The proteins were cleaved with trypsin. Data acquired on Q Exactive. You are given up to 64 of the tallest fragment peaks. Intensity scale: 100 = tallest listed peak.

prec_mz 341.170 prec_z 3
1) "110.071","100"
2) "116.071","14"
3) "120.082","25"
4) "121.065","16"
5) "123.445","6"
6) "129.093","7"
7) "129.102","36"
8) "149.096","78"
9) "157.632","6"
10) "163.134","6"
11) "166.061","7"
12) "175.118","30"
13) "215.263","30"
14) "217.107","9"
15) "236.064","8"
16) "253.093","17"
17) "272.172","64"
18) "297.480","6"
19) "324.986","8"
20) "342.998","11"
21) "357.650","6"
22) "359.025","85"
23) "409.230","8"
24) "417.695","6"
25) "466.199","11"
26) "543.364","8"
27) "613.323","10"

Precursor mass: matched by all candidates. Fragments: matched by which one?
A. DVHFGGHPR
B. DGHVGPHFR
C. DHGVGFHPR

Select C (DHGVGFHPR).

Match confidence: near certain, 99%
Explained peaks: Imm-H at 110.071, y2+ at 272.172, y1+ at 175.118, Imm-F at 120.082, b2+ at 253.093, b5+ at 466.199, y5+ at 613.323, y3+ at 409.230